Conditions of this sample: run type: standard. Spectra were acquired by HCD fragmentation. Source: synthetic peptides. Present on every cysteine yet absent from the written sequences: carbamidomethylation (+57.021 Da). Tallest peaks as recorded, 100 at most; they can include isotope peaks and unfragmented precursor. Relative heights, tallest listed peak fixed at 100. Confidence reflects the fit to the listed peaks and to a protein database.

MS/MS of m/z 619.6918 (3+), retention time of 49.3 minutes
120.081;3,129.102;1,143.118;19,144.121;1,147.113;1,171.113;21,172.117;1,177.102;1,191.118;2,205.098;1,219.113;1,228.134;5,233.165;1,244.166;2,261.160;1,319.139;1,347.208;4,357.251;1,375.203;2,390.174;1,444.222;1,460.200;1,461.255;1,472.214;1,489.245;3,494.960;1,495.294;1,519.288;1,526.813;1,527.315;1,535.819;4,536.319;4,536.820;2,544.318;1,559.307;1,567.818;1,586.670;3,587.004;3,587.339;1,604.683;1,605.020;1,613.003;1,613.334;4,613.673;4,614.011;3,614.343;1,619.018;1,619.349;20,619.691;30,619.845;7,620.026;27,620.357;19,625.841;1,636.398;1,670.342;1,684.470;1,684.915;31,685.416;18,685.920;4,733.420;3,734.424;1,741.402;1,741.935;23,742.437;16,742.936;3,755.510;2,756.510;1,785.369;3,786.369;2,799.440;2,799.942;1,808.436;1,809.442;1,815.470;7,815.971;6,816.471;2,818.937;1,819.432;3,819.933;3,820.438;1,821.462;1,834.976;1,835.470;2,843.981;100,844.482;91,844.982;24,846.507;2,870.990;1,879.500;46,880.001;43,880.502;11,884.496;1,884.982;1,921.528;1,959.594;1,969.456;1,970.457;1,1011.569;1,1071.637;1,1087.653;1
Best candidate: VAGFNPALQLILTRTDK (0.99)
Formula: C84H141N23O24
Calculated monoisotopic mass: 1856.0520 Da
Share of listed intensity explained: 86%
Neutral mass: 1856.054 Da
Order not shown by the fragments: P6-L8, L12-T13, R14-D16
Fragment matches: 843.98 y15^2, 844.48 y15^2+i, 879.50 y16^2, 880.00 y16^2+i, 684.92 y12^2, 619.69 prec^3, 620.03 prec^3+i, 844.98 y15^2+2i, 741.94 y13^2, 171.11 b2, 143.12 a2, 620.36 prec^3+2i, 685.42 y12^2+i, 742.44 y13^2+i, 880.50 y16^2+2i, 815.47 y14^2, 815.97 y14^2+i, 228.13 b3, 347.21 a4, 685.92 y12^2+2i, 536.32 y9-NH3^2+i, 535.82 y9-NH3^2, 586.67 y16^3, 733.42 y6, 742.94 y13^2+2i, 587.00 y16^3+i, 489.25 b5, 120.08 F immonium, 816.47 y14^2+2i, 375.20 b4, 536.82 y9-NH3^2+2i, 846.51 y7, 835.47 y15-NH3^2, 172.12 b2+i, 147.11 y1, 177.10 int(GF-CO), 587.34 y16^3+2i, 319.14 int(GFN), 834.98 y15-H2O^2, 129.10 y1-H2O, 1087.65 y9, 959.59 y8, 1011.57 b10, 144.12 a2+i, 205.10 int(GF), 870.99 y16-NH3^2, 734.42 y6+i, 519.29 y4